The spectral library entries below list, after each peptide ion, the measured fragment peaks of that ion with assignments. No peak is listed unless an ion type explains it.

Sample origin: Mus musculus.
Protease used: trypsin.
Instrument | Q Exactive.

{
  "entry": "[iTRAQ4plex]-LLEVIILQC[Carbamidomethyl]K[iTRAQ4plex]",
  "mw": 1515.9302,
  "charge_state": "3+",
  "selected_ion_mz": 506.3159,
  "MZ": [101.0710,102.0550,133.0430,145.1080,230.1980,258.1920,291.2150,371.2770,451.2460,500.3200,561.2930,562.2780,571.3940,579.3040,599.3890,692.3880,712.4730,805.4730],
  "y": [5,6,4,23,6,17,100,5,37,49,10,28,5,14,68,15,41,5],
  "assignment": ["imm Q","imm E","imm C(cam)","intact tag","a1","b1","y1","b2","y2","b3","y3-H2O","y3-NH3","a4","y3","b4","y4","b5","y5"]
}
Conf.: high, 99%

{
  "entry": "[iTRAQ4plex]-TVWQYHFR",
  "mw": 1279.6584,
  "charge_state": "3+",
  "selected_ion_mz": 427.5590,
  "MZ": [101.0710,110.0710,112.0870,120.0810,136.0760,145.1080,158.0920,159.0920,175.1190,218.1620,230.1270,246.1570,257.1400,273.1350,285.1350,287.1510,301.1300,303.1460,305.1610,315.1460,317.2300,322.1870,327.2150,345.2250,429.1870,442.2200,448.1980,459.2460,503.3100,531.3050,605.2840,622.3100,659.3650,733.3420,750.3680,936.4480],
  "y": [12,73,4,16,71,20,13,100,69,22,27,55,16,9,20,3,27,5,14,3,13,61,6,59,3,16,6,57,20,18,4,37,9,22,13,8],
  "assignment": ["imm Q","imm H","imm R-NH3","imm F","imm Y","intact tag","y1-NH3","imm W","y1","a1","y3++","b1","HF-CO internal","YH-CO internal","HF internal","WQ-CO internal","YH internal","y4-NH3++","y2-NH3","WQ internal","a2","y2","b2-H2O","b2","QYH internal","y3-NH3","YHF internal","y3","a3","b3","y4-NH3","y4","b4","y5-NH3","y5","y6"]
}
Conf.: high, 99%

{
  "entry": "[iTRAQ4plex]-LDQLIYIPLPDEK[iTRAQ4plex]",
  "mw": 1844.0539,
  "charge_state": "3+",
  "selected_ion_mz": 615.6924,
  "MZ": [102.0550,136.0760,145.1090,183.1490,185.0920,211.1440,213.0870,230.1990,249.1590,258.1940,277.1550,291.2150,316.6720,342.1290,345.2250,373.2200,402.2470,420.2570,473.2840,478.2820,501.2790,517.2740,535.2840,596.3540,632.3370,699.4550,727.4480,745.4230,824.4630,842.4740,862.5180,890.5110,1003.5960],
  "y": [2,57,10,30,2,12,5,2,3,3,2,28,21,3,2,16,16,53,5,1,57,2,19,2,100,6,77,8,2,31,5,29,3],
  "assignment": ["imm E","imm Y","intact tag","IP-CO internal","PD-CO internal","IP internal","PD internal","a1","IY-CO internal","b1","IY internal","y1","y4++","PDE internal","a2","b2","y2-H2O","y2","a3","y7++","b3","y3-H2O","y3","b4-H2O","y4","a5","b5","y5","y6-H2O","y6","a6","b6","b7"]
}
Conf.: high, 99%

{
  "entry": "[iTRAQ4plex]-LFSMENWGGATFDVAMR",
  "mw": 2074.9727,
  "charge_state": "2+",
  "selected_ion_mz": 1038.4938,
  "MZ": [102.0550,104.0530,120.0810,145.1080,158.0920,159.0920,175.1190,230.1980,258.1930,289.1320,377.1960,405.2630,474.2820,476.2630,492.2940,605.3230,752.3780,1024.4850,1210.5710],
  "y": [15,11,98,78,17,48,100,14,43,17,20,23,53,73,42,16,17,31,31],
  "assignment": ["imm E","imm M","imm F","intact tag","y1-NH3","imm W","y1","a1","b1","y2-NH3","y3","b2","b3-H2O","y4","b3","b4-H2O","b5","y10","y11"]
}
Conf.: high, 99%